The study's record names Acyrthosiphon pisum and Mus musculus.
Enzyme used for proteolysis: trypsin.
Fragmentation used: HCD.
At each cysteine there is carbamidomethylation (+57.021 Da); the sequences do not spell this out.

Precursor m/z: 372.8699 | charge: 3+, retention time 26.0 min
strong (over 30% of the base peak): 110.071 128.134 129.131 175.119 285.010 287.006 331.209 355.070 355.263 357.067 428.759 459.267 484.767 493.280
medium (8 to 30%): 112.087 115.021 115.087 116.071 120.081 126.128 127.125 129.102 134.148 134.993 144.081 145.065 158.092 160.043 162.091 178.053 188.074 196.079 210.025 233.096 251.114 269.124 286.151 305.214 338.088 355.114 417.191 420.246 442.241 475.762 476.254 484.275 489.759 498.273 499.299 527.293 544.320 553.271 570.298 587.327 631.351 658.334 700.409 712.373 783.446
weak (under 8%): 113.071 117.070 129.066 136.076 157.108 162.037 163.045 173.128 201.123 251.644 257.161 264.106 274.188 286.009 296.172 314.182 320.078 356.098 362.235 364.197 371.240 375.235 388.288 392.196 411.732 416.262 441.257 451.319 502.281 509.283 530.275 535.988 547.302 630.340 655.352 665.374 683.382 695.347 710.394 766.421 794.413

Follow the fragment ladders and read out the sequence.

Precursor (3+) at m/z 372.8699: neutral mass 1115.588 Da.

Here is the y series, read from the C-terminus and starting from water plus a proton (19.018):
y1 175.119: +156.101 = R
y2 274.188: +99.069 = V
y3 331.209: +57.021 = G
y4 459.267: +128.058 = Q
y5 587.327: +128.060 = Q
y6 700.409: +113.082 = L/I
End of the y ladder to MH+: 416.19 = a gap (residues unknown)

b ions, from the N-terminus, starting at a proton (1.007):
b? 417.191: +416.184 = a gap (residues unknown)
b? 530.275: +113.084 = L/I
b? 658.334: +128.059 = Q

Putting the steps together: (416.184 Da)LQQGVR. This is not a full sequence. Leu and Ile weigh the same, so both are written L.

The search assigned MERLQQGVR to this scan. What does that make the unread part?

Gap 416.184 -> MER (416.184)
Calculated mass 1115.587 Da; observed 1115.588 Da.

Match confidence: 99%
Explained peaks: 175.12 [y1] | 274.19 [y2] | 331.21 [y3] | 459.27 [y4] | 587.33 [y5] | 700.41 [y6] | 428.76 [y7^2+] | 493.28 [y8^2+] | 417.19 [b3] | 530.28 [b4] | 658.33 [b5] | 157.11 [y1-H2O] | 158.09 [y1-NH3] | 257.16 [y2-NH3] | 314.18 [y3-NH3] | 441.26 [y4-H2O] | 442.24 [y4-NH3] | 570.30 [y5-NH3] | 683.38 [y6-NH3] | 420.25 [y7-NH3^2+] | 484.28 [y8-H2O^2+] | 484.77 [y8-NH3^2+] | 233.10 [a2] | 502.28 [a4] | 630.34 [a5] | 527.29 [ERLQ internal] | 112.09 [imm R-NH3]